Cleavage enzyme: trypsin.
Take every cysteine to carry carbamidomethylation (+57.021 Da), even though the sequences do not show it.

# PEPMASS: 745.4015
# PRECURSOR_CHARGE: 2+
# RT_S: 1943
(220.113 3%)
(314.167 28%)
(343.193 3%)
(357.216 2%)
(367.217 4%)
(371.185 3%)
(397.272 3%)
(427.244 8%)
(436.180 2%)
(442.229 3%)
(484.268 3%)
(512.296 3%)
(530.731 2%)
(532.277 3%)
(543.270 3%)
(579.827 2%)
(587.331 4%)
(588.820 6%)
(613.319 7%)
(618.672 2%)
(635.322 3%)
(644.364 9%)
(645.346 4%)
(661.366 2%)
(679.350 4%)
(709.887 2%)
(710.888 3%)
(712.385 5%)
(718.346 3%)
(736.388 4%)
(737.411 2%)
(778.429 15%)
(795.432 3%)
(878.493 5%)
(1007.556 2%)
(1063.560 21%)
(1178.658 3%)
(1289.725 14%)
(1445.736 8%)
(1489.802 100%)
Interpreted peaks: 679.350 -> y6+, 778.429 -> y7+ +V, 1063.560 -> y10+ +GEV, 532.277 -> y10++, 588.820 -> y11++ +L, 1289.725 -> y12+ +L, 709.887 -> y13++ +E, 314.167 -> b3+ +AEL, 484.268 -> b5+ +LG, 613.319 -> b6+ +E, 712.385 -> b7+ +V, 579.827 -> y11-H2O++, 1489.802 -> precursor+
Top candidate: AELLGEVVTDSTKK (0.99)
Modified residues: none; Calculated monoisotopic mass: 1488.8035 Da; Mass error: -10.1 ppm; Backbone bonds with an ion: 8 of 13; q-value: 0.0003